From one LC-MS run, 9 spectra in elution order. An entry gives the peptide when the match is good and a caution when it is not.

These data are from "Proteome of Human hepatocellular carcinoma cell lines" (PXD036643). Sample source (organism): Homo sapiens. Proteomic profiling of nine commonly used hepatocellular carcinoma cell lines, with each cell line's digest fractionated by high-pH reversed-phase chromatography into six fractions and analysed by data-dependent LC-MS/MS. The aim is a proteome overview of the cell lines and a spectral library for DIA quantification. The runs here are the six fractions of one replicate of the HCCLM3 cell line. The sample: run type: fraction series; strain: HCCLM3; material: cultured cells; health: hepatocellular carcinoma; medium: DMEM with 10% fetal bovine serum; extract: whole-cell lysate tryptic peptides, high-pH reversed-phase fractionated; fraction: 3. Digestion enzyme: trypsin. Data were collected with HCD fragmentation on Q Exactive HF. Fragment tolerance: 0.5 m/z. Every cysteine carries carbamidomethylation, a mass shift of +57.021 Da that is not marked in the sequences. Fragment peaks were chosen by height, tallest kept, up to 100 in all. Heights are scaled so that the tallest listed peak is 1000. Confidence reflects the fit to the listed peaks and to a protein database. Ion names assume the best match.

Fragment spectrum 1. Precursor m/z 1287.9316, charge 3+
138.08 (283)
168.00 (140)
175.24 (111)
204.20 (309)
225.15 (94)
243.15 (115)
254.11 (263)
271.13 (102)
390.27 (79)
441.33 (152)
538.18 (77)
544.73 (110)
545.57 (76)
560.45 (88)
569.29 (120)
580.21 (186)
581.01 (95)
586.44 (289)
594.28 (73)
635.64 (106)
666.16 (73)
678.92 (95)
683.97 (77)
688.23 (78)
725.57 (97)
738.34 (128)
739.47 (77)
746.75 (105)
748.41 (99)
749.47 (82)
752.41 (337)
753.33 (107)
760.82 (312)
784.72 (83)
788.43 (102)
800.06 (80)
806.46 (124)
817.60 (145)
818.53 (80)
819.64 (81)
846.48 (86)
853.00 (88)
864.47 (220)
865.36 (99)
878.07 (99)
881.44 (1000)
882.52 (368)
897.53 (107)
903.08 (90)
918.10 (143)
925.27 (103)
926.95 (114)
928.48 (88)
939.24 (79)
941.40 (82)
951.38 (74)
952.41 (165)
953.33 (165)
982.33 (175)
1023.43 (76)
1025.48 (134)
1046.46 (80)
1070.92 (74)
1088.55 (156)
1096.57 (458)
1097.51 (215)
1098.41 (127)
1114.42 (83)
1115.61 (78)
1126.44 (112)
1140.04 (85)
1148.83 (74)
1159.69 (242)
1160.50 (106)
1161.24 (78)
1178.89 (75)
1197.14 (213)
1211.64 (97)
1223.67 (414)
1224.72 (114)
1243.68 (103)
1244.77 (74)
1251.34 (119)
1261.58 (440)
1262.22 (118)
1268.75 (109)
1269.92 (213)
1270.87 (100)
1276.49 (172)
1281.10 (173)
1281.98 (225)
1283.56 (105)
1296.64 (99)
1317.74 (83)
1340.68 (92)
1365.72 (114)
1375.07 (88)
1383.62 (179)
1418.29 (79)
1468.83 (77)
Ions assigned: y(1) +R = 175.24, y(3) +SQ = 390.27, y(5) +PV = 586.44, y(8) +PPT = 881.44, y(8)++ = 441.33, y(10) +SQ = 1096.57, y(11) +D = 1211.64, y(12) +E = 1340.68, y(20)++ = 1114.42, y(23)++ +SHL = 1283.56, y(27)+++ = 1025.48, b(2) +NR = 271.13, b(5) +PGL = 538.18, b(7) +SY = 788.43, b(9) +HY = 1088.55, b(9)++ = 544.73, b(10)++ +A = 580.21, b(11) +H = 1296.64, b(12) +S = 1383.62, b(13)++ +H = 760.82, b(14)++ +L = 817.60, b(15)++ +A = 853.00, b(18)++ +EEE = 1046.46, b(21)++ +GED = 1197.14, b(25)+++ = 951.38, y(5)-NH3 = 569.29, y(8)-NH3 = 864.47, b(2)-NH3 = 254.11, a(2) = 243.15, y(8)-NH3 isotope = 865.36, y(8) isotope = 882.52, y(10) isotope = 1097.51
First choice: NRPGLSYHYAHSHLAEEEGEDKEDSQPPTPVSQR selected as M+1 (prob. 99%)

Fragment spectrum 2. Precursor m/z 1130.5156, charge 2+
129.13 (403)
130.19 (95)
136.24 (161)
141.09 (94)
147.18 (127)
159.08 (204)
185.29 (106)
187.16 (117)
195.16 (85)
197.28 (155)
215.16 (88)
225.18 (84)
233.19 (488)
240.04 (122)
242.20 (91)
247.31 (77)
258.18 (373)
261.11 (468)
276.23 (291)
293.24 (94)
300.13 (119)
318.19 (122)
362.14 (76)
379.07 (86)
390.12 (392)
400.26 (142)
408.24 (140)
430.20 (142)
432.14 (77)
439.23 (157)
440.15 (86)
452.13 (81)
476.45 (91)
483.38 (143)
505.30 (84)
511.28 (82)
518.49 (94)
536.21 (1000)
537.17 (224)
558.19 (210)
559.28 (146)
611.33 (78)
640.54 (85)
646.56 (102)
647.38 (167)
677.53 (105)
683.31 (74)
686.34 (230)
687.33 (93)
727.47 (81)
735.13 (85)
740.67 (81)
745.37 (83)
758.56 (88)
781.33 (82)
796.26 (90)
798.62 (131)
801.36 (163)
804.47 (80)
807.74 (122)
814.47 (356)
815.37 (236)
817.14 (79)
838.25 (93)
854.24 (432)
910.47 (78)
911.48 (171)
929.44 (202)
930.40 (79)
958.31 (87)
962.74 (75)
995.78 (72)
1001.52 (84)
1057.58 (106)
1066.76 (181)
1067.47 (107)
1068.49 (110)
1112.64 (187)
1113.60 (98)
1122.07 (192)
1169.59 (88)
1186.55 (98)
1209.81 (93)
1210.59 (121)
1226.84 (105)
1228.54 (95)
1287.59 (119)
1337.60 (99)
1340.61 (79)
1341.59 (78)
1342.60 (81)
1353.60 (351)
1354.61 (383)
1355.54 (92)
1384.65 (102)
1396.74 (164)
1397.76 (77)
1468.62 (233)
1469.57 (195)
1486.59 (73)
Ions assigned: y(1) +K = 147.18, y(2) +E = 276.23, y(3) +Y = 439.23, y(4) +P = 536.21, y(7) +D[Cation:Na]KQ = 929.44, y(10) +AAD = 1186.55, y(11) +T = 1287.59, y(13)++ +NN = 758.56, y(18)++ = 1066.76, b(2) +KL = 242.20, b(6) = 745.37, b(13) = 1468.62, y(1)-H2O = 129.13, y(2)-H2O = 258.18, y(5)-NH3 = 647.38, y(12)-NH3 = 1384.65, b(2)-NH3 = 225.18, b(6)-H2O = 727.47, a(4) = 400.26, y(7)-H2O or b(16)++ = 911.48, Y immonium = 136.24, W immonium = 159.08, y(4) isotope = 537.17, y(7) isotope = 930.40, b(13) isotope = 1469.57
First choice: KLGEMWNNTAADDKQPYEK with a sodium ion in place of a proton (+21.982 Da); the site is not settled (prob. 90%)

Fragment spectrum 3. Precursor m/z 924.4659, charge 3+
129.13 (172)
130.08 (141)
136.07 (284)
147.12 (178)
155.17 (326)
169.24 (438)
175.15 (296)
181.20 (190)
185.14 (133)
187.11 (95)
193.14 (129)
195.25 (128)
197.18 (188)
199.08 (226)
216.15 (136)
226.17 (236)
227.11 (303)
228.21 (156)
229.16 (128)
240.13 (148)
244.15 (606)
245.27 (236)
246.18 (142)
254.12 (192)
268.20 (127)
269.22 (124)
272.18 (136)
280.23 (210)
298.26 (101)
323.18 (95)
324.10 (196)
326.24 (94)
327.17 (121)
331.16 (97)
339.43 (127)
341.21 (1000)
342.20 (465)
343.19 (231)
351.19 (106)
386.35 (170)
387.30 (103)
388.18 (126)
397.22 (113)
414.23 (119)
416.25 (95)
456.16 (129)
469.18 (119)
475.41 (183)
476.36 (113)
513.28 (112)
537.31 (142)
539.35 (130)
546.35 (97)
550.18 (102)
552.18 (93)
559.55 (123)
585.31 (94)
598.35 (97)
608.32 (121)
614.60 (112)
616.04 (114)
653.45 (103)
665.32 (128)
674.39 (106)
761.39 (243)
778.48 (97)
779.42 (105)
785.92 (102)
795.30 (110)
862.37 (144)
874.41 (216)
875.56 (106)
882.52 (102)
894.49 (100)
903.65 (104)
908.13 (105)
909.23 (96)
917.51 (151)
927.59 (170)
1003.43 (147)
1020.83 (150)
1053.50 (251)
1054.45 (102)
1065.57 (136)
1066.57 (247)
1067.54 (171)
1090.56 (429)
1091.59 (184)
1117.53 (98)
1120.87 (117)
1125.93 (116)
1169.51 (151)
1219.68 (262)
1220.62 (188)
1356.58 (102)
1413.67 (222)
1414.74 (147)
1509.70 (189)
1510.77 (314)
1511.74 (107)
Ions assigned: none made
First choice: no confident match

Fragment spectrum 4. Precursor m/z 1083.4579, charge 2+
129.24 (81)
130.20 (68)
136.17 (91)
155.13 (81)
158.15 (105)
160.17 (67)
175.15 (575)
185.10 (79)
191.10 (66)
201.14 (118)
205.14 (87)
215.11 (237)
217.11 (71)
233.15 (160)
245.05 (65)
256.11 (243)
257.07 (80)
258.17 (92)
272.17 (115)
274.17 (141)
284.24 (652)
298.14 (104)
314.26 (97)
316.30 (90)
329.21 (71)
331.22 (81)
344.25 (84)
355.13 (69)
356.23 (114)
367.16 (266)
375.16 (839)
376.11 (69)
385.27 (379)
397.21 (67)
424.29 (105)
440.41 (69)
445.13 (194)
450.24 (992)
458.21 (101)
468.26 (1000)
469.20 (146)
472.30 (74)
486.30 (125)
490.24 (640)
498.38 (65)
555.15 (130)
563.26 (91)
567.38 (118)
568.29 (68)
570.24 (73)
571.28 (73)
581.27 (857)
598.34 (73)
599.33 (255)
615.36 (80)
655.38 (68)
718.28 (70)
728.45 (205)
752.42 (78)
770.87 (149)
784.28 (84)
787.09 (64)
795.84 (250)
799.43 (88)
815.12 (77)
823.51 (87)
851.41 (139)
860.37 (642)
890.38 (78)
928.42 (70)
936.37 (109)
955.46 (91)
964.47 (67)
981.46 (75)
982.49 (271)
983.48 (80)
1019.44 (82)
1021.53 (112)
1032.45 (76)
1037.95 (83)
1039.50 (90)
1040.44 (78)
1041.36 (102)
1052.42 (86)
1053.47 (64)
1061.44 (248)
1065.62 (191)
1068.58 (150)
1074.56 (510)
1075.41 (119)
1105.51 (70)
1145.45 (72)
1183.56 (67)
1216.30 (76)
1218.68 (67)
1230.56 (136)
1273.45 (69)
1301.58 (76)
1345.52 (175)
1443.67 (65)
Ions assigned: y(1) +R = 175.15, y(2) +V = 274.17, y(3) +T = 375.16, y(4) +D = 490.24, y(7) +SMD = 823.51, b(2) +MT = 233.15, b(4) +VD[Cation:Na] = 469.20, b(5) +E = 598.34, y(1)-NH3 = 158.15, y(2)-H2O = 256.11, y(4)-H2O = 472.30, y(6)-H2O = 718.28, y(9)-H2O = 1052.42, b(2)-H2O = 215.11, b(3)-H2O = 314.26, a(2) = 205.14, a(5) = 570.24, a(9) = 955.46, precursor-H2O++ = 1074.56, y(3) isotope = 376.11
First choice: MTVDESGQLISCSMDDTVR plus a sodium ion in place of a proton (+21.982 Da), site not determined (prob. 90%)

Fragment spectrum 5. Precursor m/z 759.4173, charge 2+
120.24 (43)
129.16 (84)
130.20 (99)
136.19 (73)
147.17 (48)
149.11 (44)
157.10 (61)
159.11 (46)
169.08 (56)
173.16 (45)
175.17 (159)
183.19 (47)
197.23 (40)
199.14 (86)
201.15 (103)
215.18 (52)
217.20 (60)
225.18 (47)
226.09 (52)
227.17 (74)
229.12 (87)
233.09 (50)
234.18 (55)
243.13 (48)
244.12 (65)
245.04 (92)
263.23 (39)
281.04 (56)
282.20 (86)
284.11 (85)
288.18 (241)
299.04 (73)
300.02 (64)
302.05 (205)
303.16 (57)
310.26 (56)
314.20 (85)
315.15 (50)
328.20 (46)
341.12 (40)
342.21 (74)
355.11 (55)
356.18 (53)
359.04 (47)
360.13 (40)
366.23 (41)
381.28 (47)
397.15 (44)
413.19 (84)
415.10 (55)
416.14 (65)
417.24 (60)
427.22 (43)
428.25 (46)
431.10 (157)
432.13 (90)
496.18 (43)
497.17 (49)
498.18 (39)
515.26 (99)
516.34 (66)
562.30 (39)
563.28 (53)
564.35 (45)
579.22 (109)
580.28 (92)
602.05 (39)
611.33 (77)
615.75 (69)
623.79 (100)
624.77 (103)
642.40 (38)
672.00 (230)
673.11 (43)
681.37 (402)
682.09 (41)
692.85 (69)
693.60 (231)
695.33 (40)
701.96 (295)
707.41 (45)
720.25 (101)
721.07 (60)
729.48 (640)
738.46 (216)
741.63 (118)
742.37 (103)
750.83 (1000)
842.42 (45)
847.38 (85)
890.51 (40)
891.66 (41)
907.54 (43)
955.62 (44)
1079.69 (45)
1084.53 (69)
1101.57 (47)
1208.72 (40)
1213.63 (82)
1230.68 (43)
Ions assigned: y(1) +R = 175.17, y(2) +L = 288.18, y(5) +LE[Cation:Na]E = 681.37, y(7) +PE = 907.54, y(11)++ = 701.96, b(2) +DI = 229.12, b(3) +L = 342.21, b(5) +LR = 611.33, b(9) = 1101.57, b(10) +E = 1230.68, y(1)-H2O = 157.10, y(7)-NH3 = 890.51, b(9)-NH3 = 1084.53, b(10)-NH3 = 1213.63, a(2) = 201.15, a(3) = 314.20, a(4) = 427.22, precursor-H2O++ = 750.83
First choice: DILLRPELEELR, carrying a sodium ion in place of a proton (+21.982 Da) at an undetermined site (prob. 90%)

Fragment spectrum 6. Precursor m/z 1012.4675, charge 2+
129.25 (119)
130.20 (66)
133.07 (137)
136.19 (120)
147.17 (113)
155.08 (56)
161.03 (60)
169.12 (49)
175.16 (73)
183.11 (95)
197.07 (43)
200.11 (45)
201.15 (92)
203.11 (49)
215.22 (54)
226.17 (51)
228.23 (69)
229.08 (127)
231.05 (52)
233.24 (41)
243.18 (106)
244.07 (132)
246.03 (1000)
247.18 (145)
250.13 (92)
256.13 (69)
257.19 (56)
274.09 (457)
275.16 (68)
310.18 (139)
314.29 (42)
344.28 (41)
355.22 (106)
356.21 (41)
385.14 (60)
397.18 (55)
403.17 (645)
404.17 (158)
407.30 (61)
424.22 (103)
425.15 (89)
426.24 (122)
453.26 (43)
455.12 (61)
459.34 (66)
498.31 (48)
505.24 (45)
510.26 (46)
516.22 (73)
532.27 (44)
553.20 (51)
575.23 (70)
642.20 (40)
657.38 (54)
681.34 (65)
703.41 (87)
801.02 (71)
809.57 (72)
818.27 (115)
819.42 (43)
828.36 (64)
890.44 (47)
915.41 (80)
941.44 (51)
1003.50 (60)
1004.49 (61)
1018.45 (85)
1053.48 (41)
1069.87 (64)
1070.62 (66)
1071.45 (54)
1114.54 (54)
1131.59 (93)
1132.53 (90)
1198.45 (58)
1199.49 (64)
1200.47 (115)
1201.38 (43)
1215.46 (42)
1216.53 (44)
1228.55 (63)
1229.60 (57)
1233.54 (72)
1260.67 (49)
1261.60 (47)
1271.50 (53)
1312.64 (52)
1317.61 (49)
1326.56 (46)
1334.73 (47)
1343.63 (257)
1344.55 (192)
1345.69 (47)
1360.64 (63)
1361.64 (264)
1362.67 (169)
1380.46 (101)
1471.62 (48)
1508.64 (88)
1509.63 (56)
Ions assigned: y(1) +K = 147.17, y(2) +Y = 310.18, y(3) +N = 424.22, y(4) +E = 553.20, y(5) +K = 681.34, y(6) +D[Cation:Na] = 818.27, y(8) +AE = 1018.45, y(9) +L = 1131.59, y(10) +E = 1260.67, y(11) +T = 1361.64, y(12) +F = 1508.64, b(2) +CL = 274.09, b(3) +E = 403.17, b(4) +L = 516.22, b(11) = 1343.63, b(12) +K = 1471.62, y(9)-NH3 = 1114.54, b(2)-H2O = 256.13, b(3)-H2O = 385.14, b(4)-H2O = 498.31, a(1) = 133.07, a(2) = 246.03, precursor-H2O++ = 1003.50, Y immonium = 136.19, b(3) isotope = 404.17, y(6) isotope = 819.42, y(10) isotope = 1261.60, b(11) isotope = 1344.55, y(11) isotope = 1362.67, y(12) isotope = 1509.63
First choice: CLELFTELAEDKENYK with a sodium ion in place of a proton (+21.982 Da); the site is not settled (prob. 90%)

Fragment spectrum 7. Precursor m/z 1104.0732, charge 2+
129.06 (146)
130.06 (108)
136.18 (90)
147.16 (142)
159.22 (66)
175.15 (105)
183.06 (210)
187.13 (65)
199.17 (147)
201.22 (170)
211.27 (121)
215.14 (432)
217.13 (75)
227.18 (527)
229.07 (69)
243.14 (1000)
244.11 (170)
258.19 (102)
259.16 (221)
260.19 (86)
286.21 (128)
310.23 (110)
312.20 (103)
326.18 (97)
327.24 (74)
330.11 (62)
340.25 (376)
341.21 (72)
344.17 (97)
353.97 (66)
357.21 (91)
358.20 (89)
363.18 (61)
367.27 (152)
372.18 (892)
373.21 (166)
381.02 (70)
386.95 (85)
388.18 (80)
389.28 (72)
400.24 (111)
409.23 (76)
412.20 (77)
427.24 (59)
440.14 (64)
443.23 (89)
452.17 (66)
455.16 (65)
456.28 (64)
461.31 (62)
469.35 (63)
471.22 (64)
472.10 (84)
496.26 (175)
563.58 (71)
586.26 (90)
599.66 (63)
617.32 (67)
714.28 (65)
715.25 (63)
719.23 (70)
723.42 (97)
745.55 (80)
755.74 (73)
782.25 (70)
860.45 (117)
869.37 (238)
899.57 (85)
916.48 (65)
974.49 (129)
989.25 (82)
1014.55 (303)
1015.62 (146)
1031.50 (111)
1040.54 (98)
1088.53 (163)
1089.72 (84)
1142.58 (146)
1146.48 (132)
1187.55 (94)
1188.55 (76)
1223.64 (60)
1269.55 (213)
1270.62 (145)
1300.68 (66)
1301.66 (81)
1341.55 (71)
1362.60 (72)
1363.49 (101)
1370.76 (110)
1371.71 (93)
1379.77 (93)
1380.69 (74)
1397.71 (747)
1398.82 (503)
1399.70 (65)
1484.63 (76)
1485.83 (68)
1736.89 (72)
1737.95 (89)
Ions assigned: y(1) +K = 147.16, y(2) +Y = 310.23, y(3) +G = 367.27, y(4) +E = 496.26, y(6) +KV = 723.42, y(7) +D[Cation:Na] = 860.45, y(9) +VE = 1088.53, y(10) +V = 1187.55, y(11) +L = 1300.68, y(12) +P = 1397.71, y(15) +PEL = 1736.89, b(2) +IE = 243.14, b(3) +E = 372.18, b(4) +V = 471.22, b(13) = 1484.63, y(1)-H2O = 129.06, y(12)-H2O = 1379.77, a(2) = 215.14, a(3) = 344.17, a(4) = 443.23, Y immonium = 136.18, b(3) isotope = 373.21, y(9) isotope = 1089.72, y(10) isotope = 1188.55, y(12) isotope = 1398.82, b(13) isotope = 1485.83, y(15) isotope = 1737.95
First choice: IEEVPELPLVVEDKVEGYK, carrying a sodium ion in place of a proton (+21.982 Da) at an undetermined site (prob. 90%)

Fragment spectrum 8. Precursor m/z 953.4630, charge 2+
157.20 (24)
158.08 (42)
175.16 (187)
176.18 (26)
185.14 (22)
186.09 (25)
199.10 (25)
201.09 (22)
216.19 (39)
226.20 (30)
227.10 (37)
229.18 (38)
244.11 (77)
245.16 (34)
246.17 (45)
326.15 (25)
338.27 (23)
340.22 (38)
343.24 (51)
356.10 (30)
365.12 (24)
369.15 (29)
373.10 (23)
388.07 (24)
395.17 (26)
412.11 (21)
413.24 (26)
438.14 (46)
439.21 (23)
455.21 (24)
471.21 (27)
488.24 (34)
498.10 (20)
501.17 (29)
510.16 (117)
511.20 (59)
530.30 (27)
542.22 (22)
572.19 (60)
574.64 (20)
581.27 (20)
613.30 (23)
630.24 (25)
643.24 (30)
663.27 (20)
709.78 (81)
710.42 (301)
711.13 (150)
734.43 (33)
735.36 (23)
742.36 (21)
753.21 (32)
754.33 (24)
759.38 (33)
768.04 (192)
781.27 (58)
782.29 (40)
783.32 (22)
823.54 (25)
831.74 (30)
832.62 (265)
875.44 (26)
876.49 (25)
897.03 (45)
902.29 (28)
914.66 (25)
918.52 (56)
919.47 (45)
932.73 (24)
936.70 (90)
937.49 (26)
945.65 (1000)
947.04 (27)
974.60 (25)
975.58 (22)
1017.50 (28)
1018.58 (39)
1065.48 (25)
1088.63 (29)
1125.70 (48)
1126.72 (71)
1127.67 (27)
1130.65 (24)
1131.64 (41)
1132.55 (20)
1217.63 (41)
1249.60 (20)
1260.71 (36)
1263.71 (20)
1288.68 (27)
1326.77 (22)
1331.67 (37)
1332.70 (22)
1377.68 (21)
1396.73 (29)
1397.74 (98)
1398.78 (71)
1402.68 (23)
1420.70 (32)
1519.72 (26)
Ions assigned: y(1) +R = 175.16, y(2) +A = 246.17, y(5) +AVN = 530.30, y(11) = 1125.70, y(14) +AAE = 1396.73, b(2) +NE = 244.11, b(3) +E[Cation:Na] = 395.17, b(4) +D = 510.16, b(5) +A = 581.27, b(7) +AE = 781.27, y(1)-H2O = 157.20, y(1)-NH3 = 158.08, y(2)-NH3 = 229.18, y(3)-NH3 = 343.24, b(2)-NH3 = 227.10, a(2) = 216.19, a(7) = 753.21
First choice: NEEDAAELVALAQAVNAR + a sodium ion in place of a proton (+21.982 Da) (site open) (prob. 40%)

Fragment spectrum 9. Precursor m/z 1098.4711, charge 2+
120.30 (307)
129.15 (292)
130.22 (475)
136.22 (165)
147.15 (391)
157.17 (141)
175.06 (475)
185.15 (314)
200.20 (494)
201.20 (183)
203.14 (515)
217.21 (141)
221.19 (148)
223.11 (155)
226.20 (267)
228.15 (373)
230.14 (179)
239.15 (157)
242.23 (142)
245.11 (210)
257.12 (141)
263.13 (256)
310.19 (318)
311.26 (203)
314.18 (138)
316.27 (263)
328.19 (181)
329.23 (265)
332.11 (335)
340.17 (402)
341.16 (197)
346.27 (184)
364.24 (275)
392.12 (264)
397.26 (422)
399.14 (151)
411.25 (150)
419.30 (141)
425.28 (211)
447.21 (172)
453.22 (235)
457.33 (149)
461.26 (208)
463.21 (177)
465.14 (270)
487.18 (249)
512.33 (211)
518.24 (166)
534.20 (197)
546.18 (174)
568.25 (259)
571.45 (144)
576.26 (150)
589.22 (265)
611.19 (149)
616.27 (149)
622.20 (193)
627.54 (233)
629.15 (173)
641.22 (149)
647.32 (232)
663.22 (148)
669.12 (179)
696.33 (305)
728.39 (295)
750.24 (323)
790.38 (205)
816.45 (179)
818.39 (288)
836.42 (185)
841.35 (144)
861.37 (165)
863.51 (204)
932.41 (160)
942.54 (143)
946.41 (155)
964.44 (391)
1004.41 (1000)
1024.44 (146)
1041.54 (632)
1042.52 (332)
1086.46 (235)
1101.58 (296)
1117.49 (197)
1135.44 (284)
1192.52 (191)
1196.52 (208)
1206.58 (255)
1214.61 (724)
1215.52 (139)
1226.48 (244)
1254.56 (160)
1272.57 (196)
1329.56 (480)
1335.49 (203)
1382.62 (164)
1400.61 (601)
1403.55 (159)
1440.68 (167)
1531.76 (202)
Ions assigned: none made
First choice: unidentified